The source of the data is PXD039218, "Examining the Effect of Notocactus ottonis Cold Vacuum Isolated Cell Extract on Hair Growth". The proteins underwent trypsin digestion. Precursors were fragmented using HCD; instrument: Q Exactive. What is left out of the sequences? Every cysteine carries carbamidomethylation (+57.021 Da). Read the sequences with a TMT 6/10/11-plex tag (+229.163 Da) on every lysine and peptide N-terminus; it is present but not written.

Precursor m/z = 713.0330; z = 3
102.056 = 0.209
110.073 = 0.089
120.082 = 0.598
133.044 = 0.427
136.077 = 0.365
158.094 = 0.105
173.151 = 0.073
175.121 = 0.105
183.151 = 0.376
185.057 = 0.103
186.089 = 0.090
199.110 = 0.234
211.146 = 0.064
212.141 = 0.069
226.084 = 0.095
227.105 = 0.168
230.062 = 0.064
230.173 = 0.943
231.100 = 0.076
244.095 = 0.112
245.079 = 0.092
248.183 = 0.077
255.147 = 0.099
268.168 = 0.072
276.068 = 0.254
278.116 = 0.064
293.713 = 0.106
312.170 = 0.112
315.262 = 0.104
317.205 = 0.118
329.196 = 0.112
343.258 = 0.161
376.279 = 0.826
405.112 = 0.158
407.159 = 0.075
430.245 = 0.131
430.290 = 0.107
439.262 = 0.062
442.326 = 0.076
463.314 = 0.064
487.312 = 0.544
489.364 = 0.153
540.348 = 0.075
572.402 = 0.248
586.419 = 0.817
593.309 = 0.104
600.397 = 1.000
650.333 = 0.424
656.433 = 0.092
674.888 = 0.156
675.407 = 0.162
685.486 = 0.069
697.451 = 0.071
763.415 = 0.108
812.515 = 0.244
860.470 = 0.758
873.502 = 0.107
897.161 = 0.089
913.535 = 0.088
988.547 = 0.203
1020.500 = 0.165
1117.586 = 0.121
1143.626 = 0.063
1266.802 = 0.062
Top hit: SLGLICDECPIGYTGPR, probability 99%
Mods: only the fixed ones
Monoisotopic mass: 2136.0547 Da
Error: +10.5 ppm
Cleavages seen: 13 of 16
Order not fixed by the main ion series: I5-D7, G15-P16
Peak annotations: 175.121 y1; 329.196 y3; 430.245 y4; 593.309 y5; 650.333 y6; 763.415 y7; 860.470 y8; 1020.500 y9; 317.205 b1; 430.290 b2; 487.312 b3; 600.397 b4; 988.547 b7; 1117.586 b8; 158.094 y1-NH3; 255.147 y2-NH3; 312.170 y3-NH3; 572.402 a4; 268.168 internal-PIG; 405.112 internal-CDE; 102.056 immonium E; 133.044 immonium C(cam); 136.077 immonium Y; 230.173 cleaved tag